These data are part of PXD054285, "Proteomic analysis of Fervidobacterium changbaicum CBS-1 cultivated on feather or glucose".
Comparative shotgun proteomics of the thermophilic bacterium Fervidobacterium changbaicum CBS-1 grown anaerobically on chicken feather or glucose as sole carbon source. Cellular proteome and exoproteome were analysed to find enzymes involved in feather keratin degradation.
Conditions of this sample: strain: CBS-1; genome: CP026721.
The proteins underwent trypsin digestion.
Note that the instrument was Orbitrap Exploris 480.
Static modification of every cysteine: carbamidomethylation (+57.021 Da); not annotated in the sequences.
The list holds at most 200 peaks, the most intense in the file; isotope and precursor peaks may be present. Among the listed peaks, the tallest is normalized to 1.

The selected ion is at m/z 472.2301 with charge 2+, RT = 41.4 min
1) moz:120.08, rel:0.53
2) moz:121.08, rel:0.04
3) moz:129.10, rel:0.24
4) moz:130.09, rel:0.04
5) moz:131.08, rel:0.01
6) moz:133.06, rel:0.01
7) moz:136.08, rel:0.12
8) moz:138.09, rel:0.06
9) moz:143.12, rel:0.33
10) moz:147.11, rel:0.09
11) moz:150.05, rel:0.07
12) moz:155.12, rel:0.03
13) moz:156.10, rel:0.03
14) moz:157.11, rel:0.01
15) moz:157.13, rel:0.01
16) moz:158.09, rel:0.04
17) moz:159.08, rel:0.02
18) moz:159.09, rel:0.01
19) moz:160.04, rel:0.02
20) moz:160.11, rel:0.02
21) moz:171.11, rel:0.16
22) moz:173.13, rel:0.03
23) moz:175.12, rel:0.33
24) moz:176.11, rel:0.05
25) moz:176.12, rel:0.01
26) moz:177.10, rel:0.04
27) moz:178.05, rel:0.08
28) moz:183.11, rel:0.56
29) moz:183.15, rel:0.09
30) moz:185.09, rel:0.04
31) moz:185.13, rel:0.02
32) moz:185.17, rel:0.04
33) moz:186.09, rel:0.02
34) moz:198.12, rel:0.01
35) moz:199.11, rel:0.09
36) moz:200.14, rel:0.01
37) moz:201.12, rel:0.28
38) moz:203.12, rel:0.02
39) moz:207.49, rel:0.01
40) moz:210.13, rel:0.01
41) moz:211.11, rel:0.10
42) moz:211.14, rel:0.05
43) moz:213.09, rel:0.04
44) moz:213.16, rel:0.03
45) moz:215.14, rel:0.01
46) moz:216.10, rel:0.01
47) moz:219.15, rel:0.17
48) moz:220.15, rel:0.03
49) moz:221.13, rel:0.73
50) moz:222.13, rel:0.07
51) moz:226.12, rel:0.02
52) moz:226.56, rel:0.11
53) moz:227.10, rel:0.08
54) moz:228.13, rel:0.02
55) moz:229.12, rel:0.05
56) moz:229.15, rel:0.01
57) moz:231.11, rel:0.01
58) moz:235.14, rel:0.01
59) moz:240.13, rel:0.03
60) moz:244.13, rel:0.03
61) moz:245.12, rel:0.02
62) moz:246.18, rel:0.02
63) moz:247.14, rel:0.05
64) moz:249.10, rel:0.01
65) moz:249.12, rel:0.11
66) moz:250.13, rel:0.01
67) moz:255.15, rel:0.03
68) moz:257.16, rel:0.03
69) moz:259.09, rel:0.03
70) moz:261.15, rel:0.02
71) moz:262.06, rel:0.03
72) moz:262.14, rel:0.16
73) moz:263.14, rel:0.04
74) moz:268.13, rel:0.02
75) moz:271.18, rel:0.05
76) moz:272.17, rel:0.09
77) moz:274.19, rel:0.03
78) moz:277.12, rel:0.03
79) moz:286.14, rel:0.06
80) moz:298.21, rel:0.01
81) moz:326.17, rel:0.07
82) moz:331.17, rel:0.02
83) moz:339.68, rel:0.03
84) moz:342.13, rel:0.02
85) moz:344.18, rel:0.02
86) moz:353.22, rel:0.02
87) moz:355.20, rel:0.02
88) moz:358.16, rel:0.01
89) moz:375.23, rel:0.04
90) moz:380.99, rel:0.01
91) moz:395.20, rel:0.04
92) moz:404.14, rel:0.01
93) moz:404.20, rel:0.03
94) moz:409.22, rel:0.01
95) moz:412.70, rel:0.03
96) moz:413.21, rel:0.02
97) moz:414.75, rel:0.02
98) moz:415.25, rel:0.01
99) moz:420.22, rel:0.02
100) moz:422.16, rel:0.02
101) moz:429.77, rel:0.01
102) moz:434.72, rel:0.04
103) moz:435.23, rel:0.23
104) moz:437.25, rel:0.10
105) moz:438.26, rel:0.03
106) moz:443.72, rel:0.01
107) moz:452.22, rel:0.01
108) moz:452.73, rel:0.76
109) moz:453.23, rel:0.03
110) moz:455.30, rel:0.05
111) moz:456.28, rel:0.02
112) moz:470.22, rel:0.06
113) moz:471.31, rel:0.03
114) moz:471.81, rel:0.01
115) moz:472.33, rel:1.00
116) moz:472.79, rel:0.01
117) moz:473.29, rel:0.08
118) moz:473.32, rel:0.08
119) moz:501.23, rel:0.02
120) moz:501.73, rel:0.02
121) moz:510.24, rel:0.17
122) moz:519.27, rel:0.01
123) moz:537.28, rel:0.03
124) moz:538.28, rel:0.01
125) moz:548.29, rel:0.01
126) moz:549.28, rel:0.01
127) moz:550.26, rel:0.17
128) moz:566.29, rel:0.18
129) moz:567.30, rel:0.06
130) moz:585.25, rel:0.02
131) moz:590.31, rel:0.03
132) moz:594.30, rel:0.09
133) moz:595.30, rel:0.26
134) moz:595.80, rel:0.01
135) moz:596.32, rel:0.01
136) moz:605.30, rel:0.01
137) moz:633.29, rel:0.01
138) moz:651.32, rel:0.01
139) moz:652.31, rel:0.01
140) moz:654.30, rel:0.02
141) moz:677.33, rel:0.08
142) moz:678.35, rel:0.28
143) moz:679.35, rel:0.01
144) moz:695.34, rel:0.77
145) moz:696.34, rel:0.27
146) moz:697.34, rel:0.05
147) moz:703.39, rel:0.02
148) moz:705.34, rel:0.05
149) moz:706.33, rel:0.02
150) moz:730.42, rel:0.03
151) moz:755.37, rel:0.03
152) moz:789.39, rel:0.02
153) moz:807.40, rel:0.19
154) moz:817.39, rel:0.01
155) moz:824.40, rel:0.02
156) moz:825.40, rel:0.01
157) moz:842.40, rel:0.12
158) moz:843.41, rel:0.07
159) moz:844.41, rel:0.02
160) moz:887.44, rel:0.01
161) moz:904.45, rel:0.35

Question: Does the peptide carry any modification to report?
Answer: No, none to report.

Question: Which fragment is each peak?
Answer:
175.12 y1
274.19 y2
437.25 y3
566.29 y4
695.34 y5
842.40 y6
249.12 b2
157.11 y1-H2O
158.09 y1-NH3
257.16 y2-NH3
420.22 y3-NH3
548.29 y4-H2O
677.33 y5-H2O
824.40 y6-H2O
412.70 y6-H2O++
231.11 b2-H2O
221.13 a2
404.14 internal-EEY-H2O
422.16 internal-EEY
120.08 immonium F
136.08 immonium Y
121.08 immonium F isotope
176.12 y1 isotope
222.13 a2 isotope
250.13 b2 isotope
413.21 y6-H2O++ isotope
438.26 y3 isotope
567.30 y4 isotope
696.34 y5 isotope
697.34 y5 2nd isotope
825.40 y6-H2O isotope
843.41 y6 isotope
844.41 y6 2nd isotope

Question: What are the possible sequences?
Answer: {"TFEEYVR": "near certain"}